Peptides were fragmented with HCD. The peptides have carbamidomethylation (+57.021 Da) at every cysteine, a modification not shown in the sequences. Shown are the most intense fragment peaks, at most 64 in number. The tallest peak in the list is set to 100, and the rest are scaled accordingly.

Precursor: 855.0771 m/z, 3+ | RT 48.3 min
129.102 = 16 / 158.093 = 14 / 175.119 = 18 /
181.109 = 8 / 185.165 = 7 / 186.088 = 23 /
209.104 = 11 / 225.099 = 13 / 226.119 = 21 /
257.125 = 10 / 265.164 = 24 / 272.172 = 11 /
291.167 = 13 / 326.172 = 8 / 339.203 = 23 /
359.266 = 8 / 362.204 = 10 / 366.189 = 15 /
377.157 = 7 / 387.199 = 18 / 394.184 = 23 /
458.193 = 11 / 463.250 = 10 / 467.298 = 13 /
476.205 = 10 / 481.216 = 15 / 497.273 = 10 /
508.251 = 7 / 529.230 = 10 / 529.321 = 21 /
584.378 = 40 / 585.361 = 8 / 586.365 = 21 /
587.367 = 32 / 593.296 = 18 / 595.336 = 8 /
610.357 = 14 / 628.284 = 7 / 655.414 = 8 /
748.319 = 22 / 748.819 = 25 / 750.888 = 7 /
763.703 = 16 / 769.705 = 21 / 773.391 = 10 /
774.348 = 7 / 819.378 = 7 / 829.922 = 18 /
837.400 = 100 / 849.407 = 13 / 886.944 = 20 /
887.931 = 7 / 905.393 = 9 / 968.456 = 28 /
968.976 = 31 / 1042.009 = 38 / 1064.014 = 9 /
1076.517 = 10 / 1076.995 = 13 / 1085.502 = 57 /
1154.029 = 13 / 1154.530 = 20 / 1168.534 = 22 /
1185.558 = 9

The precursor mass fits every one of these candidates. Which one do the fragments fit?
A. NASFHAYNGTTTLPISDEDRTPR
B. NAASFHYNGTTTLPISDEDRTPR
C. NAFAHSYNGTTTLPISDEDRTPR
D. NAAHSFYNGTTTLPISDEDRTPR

Answer: D
Matches among the b and y ions: 14 for A, 15 for B, 14 for C and 17 for D.

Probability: 99%
What each peak is: 175.119 is y1; 272.172 is y2; 529.321 is y4; 265.164 is y4^2+; 773.391 is y6; 387.199 is y6^2+; 593.296 is y10^2+; 750.888 is y13^2+; 829.922 is y15^2+; 886.944 is y16^2+; 1042.009 is y18^2+; 769.705 is y20^3+; 186.088 is b2; 257.125 is b3; 394.184 is b4; 481.216 is b5; 628.284 is b6; 905.393 is b8; 1076.517 is y19-H2O^2+; 377.157 is b4-NH3; 158.093 is a2; 366.189 is a4; 849.407 is precursor-NH3^3+